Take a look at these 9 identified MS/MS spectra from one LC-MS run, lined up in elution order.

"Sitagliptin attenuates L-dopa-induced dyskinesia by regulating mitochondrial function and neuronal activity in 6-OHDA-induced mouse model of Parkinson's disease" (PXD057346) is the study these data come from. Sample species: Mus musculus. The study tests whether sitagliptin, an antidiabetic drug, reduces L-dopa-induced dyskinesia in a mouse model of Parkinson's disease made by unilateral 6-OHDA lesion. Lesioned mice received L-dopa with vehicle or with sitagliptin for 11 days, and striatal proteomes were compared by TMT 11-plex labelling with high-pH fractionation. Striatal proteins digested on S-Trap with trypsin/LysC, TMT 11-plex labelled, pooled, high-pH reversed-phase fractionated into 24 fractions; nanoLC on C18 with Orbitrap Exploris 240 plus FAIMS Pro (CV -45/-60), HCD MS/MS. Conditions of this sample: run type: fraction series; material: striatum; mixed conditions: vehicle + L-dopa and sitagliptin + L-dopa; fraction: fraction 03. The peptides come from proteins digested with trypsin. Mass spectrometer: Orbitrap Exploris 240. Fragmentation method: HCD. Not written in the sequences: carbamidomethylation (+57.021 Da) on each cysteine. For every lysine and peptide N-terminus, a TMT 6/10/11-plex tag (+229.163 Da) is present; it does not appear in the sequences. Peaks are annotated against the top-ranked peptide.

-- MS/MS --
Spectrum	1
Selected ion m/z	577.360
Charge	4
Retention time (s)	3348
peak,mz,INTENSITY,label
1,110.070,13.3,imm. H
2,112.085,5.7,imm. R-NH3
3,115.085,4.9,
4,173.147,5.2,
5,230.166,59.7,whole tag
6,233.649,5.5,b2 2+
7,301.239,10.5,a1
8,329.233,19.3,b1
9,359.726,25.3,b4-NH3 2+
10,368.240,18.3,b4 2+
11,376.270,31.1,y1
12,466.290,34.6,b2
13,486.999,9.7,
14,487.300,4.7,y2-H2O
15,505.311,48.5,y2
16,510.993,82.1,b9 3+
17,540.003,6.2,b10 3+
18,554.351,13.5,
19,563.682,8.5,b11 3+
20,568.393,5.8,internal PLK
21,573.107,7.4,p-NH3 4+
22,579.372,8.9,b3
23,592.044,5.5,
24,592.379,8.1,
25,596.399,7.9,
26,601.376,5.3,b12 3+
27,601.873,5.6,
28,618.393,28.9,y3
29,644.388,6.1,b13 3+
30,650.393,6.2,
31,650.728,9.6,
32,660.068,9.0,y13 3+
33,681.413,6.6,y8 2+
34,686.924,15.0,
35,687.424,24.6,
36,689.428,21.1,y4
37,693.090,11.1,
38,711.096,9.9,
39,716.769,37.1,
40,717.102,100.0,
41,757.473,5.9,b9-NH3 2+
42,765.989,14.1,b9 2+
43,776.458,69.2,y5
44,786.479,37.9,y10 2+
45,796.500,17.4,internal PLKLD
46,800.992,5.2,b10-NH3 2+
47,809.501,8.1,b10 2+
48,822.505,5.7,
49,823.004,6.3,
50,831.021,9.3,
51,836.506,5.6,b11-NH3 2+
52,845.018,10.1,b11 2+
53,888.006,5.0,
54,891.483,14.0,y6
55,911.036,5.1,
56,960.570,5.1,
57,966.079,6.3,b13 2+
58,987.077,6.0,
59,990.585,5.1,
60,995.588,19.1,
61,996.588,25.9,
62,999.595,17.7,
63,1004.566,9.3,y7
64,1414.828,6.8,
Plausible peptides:
1. VHLRPLKLDSALEK: 0.99
Monoisotopic mass: 2305.4454 Da
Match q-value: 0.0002
Species: Mus musculus

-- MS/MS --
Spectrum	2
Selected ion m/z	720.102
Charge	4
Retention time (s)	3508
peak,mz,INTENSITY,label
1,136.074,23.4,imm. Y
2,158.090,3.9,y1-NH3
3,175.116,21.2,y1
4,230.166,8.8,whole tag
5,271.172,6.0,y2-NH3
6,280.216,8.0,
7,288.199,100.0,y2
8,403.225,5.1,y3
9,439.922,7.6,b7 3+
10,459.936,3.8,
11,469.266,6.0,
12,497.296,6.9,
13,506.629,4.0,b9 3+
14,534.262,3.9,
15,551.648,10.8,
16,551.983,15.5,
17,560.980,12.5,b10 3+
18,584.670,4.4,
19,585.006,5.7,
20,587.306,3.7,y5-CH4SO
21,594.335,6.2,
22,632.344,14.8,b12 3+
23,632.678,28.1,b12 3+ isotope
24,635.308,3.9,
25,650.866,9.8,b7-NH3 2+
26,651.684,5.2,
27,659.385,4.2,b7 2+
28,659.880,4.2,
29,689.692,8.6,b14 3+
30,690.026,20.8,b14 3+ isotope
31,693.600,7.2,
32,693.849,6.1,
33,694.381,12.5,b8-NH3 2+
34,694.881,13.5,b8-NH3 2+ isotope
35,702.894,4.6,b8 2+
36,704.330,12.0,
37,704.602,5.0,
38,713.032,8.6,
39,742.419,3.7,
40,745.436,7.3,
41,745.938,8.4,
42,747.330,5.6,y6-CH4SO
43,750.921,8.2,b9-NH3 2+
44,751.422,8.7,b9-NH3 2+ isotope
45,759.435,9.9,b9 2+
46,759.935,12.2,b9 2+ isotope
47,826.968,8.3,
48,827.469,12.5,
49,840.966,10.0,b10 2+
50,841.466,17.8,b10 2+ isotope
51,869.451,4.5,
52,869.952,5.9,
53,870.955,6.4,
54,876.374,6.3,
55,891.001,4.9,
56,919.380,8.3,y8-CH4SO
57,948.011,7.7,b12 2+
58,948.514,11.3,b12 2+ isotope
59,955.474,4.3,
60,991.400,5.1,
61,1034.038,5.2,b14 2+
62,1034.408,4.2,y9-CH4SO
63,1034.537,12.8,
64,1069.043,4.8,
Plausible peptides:
1. KCSVIRDSLYVDGDCTM[Oxidation]DIR: 0.90
Monoisotopic mass: 2876.4236 Da
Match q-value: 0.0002
Species: Mus musculus

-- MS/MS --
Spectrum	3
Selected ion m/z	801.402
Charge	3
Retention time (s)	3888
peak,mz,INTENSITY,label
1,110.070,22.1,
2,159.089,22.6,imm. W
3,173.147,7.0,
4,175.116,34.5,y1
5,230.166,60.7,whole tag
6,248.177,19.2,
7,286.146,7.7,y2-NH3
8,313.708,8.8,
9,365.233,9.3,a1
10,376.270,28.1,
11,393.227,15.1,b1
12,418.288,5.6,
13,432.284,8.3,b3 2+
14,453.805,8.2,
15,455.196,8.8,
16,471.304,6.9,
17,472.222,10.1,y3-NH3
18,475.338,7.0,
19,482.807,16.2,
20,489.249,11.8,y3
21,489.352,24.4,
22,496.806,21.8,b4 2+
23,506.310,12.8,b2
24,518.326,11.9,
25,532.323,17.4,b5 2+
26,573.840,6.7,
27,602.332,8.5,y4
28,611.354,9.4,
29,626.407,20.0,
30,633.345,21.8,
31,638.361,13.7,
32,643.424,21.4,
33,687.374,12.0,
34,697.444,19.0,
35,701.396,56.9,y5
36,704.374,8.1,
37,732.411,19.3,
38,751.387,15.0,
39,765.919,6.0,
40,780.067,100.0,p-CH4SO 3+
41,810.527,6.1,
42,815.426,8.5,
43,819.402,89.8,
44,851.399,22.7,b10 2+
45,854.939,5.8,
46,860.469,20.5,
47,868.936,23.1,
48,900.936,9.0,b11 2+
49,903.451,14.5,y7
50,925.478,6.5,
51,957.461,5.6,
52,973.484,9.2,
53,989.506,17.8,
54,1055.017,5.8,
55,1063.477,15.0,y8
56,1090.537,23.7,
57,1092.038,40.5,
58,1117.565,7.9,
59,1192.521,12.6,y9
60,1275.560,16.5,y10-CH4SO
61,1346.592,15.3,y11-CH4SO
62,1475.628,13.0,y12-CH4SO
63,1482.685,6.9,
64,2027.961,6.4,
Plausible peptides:
1. YLKEAM[Oxidation]ECSDVIWQR: 0.99
Monoisotopic mass: 2401.2176 Da
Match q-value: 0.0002
Species: Mus musculus

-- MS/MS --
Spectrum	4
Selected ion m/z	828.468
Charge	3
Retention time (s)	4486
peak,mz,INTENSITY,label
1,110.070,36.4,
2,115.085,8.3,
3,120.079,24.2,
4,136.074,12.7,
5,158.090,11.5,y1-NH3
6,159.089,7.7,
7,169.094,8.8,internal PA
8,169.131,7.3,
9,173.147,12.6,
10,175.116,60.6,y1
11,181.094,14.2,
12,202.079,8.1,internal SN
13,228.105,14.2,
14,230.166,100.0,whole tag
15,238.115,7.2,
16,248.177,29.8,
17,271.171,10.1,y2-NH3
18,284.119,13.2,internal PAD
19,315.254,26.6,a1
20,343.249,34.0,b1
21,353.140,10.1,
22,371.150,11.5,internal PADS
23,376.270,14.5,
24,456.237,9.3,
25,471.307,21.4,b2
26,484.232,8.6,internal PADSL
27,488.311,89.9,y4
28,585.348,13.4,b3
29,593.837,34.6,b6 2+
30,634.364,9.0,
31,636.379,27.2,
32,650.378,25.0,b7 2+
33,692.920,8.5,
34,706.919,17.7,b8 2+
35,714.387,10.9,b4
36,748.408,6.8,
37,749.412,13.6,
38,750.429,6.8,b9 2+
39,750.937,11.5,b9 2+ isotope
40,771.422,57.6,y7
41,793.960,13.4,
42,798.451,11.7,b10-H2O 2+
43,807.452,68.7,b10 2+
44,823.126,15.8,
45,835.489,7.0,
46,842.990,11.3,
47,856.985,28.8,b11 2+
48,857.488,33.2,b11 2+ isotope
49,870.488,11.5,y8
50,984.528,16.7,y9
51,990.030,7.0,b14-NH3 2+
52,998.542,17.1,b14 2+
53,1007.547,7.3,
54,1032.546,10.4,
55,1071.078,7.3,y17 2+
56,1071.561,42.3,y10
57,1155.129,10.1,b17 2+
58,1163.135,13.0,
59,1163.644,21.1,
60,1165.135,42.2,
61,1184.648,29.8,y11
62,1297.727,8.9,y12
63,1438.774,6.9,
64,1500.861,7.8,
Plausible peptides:
1. LQNEDKIISNVPADSLIR: 0.99
Monoisotopic mass: 2482.4161 Da
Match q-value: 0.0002
Species: Mus musculus

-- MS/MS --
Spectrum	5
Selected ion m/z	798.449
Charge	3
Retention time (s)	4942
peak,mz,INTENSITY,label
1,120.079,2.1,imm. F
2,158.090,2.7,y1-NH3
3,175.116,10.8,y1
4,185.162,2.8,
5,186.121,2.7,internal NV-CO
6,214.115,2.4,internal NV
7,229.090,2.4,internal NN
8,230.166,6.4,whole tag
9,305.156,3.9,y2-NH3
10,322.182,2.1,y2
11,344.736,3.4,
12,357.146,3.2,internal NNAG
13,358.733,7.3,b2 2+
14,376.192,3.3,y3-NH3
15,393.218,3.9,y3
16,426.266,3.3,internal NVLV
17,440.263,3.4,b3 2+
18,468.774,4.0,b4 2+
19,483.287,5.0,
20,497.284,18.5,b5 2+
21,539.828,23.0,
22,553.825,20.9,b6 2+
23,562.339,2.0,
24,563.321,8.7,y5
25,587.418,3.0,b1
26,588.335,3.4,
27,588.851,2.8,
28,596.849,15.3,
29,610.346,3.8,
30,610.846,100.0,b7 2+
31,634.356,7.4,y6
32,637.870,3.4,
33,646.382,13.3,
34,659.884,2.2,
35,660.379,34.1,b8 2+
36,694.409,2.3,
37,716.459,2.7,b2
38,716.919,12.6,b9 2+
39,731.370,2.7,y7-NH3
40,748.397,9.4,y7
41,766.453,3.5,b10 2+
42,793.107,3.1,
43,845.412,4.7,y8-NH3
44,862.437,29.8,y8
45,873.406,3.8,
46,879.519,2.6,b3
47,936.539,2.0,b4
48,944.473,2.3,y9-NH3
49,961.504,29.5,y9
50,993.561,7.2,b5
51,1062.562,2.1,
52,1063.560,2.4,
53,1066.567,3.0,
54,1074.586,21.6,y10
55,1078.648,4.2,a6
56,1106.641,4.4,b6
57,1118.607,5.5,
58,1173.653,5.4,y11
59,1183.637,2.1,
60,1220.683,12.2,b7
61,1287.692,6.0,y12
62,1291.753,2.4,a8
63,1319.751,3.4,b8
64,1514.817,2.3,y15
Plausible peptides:
1. KEYGGLNVLVNNAGIAFR: 0.99
Monoisotopic mass: 2392.3633 Da
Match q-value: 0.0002
Species: Mus musculus

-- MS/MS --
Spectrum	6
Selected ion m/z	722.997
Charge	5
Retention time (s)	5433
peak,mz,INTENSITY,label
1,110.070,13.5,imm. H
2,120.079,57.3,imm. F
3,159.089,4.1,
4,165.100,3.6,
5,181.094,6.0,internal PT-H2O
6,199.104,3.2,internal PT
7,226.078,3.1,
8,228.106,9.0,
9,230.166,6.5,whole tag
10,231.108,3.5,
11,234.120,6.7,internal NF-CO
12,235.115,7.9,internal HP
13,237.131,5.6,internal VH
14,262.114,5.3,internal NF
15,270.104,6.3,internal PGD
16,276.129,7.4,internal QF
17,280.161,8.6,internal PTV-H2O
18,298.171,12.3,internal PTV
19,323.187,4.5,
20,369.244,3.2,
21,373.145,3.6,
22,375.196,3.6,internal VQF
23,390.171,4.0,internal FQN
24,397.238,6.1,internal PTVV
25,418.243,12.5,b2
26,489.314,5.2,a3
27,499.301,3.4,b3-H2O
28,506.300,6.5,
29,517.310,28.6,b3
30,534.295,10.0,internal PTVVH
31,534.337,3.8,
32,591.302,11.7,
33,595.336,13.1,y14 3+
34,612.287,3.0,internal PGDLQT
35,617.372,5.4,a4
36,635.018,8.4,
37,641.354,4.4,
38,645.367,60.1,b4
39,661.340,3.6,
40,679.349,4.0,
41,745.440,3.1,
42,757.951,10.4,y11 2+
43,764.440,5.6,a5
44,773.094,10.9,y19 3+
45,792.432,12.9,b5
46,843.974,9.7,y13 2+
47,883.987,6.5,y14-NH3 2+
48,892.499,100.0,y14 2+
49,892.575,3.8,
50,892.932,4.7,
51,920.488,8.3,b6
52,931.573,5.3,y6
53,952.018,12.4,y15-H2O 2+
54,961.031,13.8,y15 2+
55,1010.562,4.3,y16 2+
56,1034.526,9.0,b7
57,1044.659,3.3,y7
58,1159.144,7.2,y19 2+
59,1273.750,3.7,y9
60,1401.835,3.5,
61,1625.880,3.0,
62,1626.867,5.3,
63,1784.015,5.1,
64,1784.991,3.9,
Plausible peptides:
1. TSVQFQNFLPTVVHPGDLQTQLAVQTKR: 0.99
Monoisotopic mass: 3610.0037 Da
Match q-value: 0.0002
Species: Mus musculus

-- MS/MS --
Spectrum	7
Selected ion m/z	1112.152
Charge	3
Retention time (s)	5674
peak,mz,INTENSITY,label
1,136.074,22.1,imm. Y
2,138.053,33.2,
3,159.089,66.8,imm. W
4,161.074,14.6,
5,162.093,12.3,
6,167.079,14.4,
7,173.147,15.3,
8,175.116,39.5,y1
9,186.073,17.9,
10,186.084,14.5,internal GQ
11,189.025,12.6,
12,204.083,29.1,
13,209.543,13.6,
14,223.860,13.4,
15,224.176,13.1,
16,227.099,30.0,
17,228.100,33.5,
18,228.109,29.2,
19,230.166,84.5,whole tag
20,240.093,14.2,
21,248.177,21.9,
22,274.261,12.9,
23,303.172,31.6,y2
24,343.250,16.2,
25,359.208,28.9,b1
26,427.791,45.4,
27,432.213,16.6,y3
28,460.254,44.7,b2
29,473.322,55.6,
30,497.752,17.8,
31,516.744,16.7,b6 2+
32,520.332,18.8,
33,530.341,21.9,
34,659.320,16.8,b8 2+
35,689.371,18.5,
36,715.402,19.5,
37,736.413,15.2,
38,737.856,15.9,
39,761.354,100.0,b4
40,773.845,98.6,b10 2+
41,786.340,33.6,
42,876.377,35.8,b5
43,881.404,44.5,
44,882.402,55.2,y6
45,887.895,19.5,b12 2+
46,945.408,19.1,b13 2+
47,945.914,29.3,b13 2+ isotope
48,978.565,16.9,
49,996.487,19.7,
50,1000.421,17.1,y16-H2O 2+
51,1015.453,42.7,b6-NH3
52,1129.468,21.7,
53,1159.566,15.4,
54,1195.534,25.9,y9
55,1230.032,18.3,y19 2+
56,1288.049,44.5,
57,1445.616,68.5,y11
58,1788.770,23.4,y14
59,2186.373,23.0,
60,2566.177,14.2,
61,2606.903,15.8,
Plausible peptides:
1. ETWDDRWVNDVEDSYGQQWTYEQR: 0.99
Monoisotopic mass: 3333.4802 Da
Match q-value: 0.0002
Species: Mus musculus

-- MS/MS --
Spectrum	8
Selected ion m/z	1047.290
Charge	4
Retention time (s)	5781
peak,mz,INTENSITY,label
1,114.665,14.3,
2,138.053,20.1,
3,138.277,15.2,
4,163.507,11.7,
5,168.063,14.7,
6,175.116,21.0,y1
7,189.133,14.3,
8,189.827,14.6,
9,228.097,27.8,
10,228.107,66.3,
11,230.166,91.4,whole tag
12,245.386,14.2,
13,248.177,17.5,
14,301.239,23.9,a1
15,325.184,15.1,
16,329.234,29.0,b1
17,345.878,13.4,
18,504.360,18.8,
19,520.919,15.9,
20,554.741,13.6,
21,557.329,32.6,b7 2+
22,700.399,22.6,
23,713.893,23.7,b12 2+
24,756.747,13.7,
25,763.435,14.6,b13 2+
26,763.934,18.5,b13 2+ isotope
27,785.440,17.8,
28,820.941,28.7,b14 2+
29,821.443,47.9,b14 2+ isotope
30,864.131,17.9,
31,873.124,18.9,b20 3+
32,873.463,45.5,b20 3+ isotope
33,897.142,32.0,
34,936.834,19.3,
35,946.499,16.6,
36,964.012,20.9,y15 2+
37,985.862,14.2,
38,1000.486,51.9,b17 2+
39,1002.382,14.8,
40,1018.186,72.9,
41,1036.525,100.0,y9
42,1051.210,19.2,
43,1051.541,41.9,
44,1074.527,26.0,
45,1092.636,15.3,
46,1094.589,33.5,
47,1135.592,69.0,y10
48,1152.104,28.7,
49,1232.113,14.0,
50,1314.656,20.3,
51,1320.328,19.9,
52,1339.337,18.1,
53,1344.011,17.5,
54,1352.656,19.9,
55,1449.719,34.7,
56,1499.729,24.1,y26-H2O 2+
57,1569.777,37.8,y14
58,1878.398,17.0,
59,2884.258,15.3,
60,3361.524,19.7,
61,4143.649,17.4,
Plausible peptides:
1. VGGPSKEGGAGAVDEDDFIKAFTDVPSVQIYSSR: 0.90
Monoisotopic mass: 4185.1839 Da
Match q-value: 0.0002
Species: Mus musculus

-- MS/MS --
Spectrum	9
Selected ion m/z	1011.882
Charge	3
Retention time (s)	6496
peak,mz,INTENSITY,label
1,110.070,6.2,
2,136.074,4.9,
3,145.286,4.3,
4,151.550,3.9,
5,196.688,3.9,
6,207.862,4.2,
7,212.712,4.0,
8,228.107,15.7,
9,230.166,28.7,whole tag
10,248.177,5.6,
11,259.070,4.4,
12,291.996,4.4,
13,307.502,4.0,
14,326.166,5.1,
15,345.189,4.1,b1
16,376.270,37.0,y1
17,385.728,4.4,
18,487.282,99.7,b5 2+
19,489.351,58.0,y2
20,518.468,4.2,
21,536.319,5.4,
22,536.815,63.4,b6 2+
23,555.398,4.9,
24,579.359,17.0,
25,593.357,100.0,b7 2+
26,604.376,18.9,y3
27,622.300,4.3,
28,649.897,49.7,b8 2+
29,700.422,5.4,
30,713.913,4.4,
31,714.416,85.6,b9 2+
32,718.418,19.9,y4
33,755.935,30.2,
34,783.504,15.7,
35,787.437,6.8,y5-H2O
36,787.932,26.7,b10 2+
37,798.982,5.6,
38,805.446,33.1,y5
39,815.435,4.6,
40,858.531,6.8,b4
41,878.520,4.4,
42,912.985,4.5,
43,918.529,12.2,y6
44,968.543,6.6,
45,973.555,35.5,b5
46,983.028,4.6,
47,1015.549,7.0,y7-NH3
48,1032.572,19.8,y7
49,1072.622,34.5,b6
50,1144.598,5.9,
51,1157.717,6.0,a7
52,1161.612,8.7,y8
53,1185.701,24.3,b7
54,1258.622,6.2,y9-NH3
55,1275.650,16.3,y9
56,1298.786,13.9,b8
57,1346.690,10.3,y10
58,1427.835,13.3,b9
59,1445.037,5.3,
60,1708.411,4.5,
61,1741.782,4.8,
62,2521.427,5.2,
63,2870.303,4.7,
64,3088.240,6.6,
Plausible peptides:
1. DKGVDVIIEM[Oxidation]LANENLSNDLK: 0.99
Monoisotopic mass: 3032.6672 Da
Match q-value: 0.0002
Species: Mus musculus